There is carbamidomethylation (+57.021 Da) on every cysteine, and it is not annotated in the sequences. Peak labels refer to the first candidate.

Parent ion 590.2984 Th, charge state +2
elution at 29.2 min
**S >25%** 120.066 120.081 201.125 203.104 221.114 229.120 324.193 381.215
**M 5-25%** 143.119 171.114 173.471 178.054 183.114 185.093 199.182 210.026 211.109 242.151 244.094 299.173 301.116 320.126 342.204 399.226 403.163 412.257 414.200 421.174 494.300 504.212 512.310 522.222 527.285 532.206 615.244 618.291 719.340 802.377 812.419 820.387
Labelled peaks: 120.066 (y1+ +T); 221.114 (y2+ +T); 229.120 (b2+ +EV); 342.204 (b3+ +I); 399.226 (b4+ +G); 512.310 (b5+ +L); 812.419 (b8+ +QDG); 203.104 (y2-H2O+); 522.222 (y5-H2O+); 820.387 (y8-H2O+); 211.109 (b2-H2O+); 324.193 (b3-H2O+); 381.215 (b4-H2O+); 494.300 (b5-H2O+); 201.125 (a2+); 143.119 (int IG-CO); 171.114 (int IG); 242.151 (int LQ); 244.094 (int QD); 299.173 (int GLQ); 301.116 (int QDG); 320.126 (int DGF); 412.257 (int IGLQ); 414.200 (int GLQD); 421.174 (int DGFT); 120.081 (imm. F)
Top hit: EVIGLQDGFTT (high)
Chemical formula: C52H82N12O19 | Error: +0.3 ppm | Source protein: S-layer protein (KsCSTR_09970, A0A6G7GLF5) | Organism: Kuenenia stuttgartiensis | Observed mass: 1178.582 Da

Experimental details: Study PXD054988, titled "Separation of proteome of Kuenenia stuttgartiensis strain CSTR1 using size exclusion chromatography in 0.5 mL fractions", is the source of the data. The sample was taken from Candidatus Kuenenia stuttgartensis. The digesting enzyme was trypsin. MS2 spectra: HCD, acquired on Orbitrap Fusion.